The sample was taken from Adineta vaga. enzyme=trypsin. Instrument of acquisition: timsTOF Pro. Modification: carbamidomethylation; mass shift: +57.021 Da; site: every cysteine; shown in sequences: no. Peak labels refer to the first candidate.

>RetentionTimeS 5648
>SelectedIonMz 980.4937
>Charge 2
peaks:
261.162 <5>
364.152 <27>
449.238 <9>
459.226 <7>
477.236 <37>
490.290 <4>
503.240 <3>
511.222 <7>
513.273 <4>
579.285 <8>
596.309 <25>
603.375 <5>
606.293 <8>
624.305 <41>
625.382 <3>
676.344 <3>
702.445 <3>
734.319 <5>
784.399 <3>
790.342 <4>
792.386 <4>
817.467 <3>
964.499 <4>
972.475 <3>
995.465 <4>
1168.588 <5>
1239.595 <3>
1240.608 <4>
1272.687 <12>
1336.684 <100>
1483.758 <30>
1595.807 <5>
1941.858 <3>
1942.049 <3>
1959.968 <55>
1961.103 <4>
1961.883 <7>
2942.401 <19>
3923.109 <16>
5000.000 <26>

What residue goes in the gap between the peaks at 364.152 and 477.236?
With a residue mass of 113.084, leucine or isoleucine (L/I) matches the gap of 113.084.

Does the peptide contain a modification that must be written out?
Yes, it carries oxidation on M10.

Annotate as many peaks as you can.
{"490.290": "y4", "603.375": "y5", "702.445": "y6", "817.467": "y7", "964.499": "y8", "1168.588": "y10", "1336.684": "y12", "1483.758": "y13", "364.152": "b3", "477.236": "b4", "624.305": "b5", "792.386": "b7", "1272.687": "y12-CH4SO", "459.226": "b4-H2O", "606.293": "b5-H2O", "449.238": "a4", "596.309": "a5", "261.162": "internal-FL"}

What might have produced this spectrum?
TDFLFPAGFM[Oxidation]DVITIEK
How sure: 99%

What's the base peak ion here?
The ion at m/z 1336.684 is y12, corresponding to the last 12 residues (PAGFMDVITIEK), charge 1+.